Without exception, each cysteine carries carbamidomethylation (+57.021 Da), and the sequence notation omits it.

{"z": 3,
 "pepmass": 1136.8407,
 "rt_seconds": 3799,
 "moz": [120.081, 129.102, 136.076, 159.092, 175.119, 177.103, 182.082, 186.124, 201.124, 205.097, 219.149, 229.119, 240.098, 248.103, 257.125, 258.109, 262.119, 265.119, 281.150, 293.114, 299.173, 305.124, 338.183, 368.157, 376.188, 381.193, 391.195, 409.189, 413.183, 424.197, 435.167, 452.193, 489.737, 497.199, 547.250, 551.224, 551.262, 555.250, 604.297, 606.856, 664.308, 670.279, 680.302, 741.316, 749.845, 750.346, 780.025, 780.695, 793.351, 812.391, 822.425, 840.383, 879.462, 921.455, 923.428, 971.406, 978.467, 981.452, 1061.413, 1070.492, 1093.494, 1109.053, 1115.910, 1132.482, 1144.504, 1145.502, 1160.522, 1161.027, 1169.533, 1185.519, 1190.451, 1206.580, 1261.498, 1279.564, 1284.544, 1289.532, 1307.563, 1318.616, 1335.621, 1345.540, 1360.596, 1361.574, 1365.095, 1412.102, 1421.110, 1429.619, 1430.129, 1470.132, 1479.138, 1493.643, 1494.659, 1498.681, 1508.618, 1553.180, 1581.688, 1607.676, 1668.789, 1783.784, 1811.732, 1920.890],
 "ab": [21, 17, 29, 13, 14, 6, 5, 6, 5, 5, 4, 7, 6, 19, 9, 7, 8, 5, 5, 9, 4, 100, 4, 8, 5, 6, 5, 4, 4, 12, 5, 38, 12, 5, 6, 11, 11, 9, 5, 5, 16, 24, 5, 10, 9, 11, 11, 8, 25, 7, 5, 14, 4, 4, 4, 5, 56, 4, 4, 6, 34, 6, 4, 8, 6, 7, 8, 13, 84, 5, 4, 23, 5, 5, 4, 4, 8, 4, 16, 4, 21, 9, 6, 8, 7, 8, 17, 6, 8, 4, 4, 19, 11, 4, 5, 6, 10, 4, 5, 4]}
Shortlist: {"[Carbamyl]-GFGFVEFEDPRDADDAVYELDGKELCSER": "99%"}
Mods: carbamylation on the N-terminus
Chemical formula: C147H214N38O54S
Calculated mass: 3407.4888 Da
Precursor mass error: +3.4 ppm
Protein: Serine/arginine-rich splicing factor 5 (SRSF5, Q13243)
Protein positions: 38-66
Species: Homo sapiens
Measured neutral mass: 3407.500 Da
Order taken from the database: G1-F2, F7-D9, P10-D15, A16-V17, G22-K23
Interpreted peaks: 305.124 = b3+; 1169.533 = y20++; 978.467 = y8+; 452.193 = b4+; 1093.494 = y9+; 136.076 = Y immonium; 793.351 = y6+; 670.279 = int(PRDADD); 1206.580 = y10+; 120.081 = F immonium; 1498.681 = y12+; 248.103 = b2+; 1335.621 = y11+; 664.308 = y5+; 175.119 = y1+; 1161.027 = y20-NH3++; 424.197 = a4+; 489.737 = y8++; 750.346 = y12++ isotope; 551.224 = y4+; 551.262 = b5+; 1668.789 = y14+; 555.250 = int(PRDAD); 293.114 = int(YE); 749.845 = y12++; 1307.563 = b11-NH3+; 1160.522 = y20-H2O++; 229.119 = int(VE); 1607.676 = b14-H2O+; 177.103 = int(FG-CO); 1365.095 = y23++; 547.250 = y9++; 186.124 = int(GK); 391.195 = y3+; 680.302 = b6+; 201.124 = int(VE-CO); 205.097 = int(FG); 265.119 = int(YE-CO); 376.188 = int(FVE); 1553.180 = b27++; 1493.643 = b13-NH3+

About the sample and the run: The sample under study is from Homo sapiens. Sample conditions: clinical group: histologically normal; time: fetal; material: testis; extract: basic reversed-phase peptide fractionation; method: basic reversed-phase fractionation, LTQ Orbitrap Elite; fraction: 22. Proteins were proteolysed with trypsin. The peptide ions were fragmented by HCD.